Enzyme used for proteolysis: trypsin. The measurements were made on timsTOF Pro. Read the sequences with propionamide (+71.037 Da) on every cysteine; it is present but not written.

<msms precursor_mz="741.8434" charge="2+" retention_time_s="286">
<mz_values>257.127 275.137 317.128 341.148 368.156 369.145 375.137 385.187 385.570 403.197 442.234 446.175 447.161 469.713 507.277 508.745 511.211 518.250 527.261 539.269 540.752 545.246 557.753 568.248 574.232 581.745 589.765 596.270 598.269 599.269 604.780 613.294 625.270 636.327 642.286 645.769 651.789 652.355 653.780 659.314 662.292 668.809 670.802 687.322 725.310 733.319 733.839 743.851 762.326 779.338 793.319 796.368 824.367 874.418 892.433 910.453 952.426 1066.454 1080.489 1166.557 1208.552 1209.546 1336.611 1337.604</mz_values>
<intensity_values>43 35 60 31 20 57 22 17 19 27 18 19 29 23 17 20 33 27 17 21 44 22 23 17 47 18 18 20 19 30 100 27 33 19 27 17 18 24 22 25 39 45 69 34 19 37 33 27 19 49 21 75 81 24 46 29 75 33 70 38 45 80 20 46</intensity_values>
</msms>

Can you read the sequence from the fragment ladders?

For precursor m/z 741.8434 and charge 2+: neutral mass 1481.672 Da.

Here is the y series, read from the C-terminus and starting from water plus a proton (19.018):
y2 275.137: +256.119 = possibly Q + Q
y3 403.197: +128.060 = Q
y5 659.314: +256.117 = possibly Q + Q
y6 796.368: +137.054 = H
y ion 1166.557: +370.189 = an unread stretch
MH+ exceeds the last y ion by 316.12, corresponding to an unread stretch

The b ions, taken from the N-terminus, build up from a proton (1.007):
b ion 317.128: +316.121 = an unread stretch
b ion 446.175: +129.047 = E
b ion 574.232: +128.057 = Q
b ion 687.322: +113.090 = L/I
b ion 824.367: +137.045 = H
b ion 952.426: +128.059 = Q
b ion 1080.489: +128.063 = Q
b ion 1208.552: +128.063 = Q
b ion 1336.611: +128.059 = Q
Step from the last b ion to MH+ less water: 128.06 = Q

Sequence with mass gaps: [gap 316.121]EQLHQQQQQ. L stands for leucine or isoleucine, which have the same mass.

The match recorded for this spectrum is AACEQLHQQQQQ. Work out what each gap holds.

The gap of 316.121 is AAC[Propionamide], calculated 316.121.
Total: 1481.668 Da calculated, 1481.672 Da from the precursor.

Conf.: 99%
Annotated peaks: {"257.127": "y(2)-H2O", "275.137": "y(2)", "317.128": "b(3)", "375.137": "internal ACE", "385.187": "y(3)-H2O", "403.197": "y(3)", "446.175": "b(4)", "540.752": "b(9)²⁺", "574.232": "b(5)", "596.270": "b(10)-NH3²⁺", "604.780": "b(10)²⁺", "642.286": "y(5)-NH3", "659.314": "y(5)", "662.292": "y(10)-NH3²⁺", "668.809": "b(11)²⁺", "670.802": "y(10)²⁺", "687.322": "b(6)", "733.319": "precursor-NH3²⁺", "779.338": "y(6)-NH3", "796.368": "y(6)", "824.367": "b(7)", "892.433": "y(7)-NH3", "952.426": "b(8)", "1080.489": "b(9)", "1166.557": "y(9)", "1208.552": "b(10)", "1336.611": "b(11)"}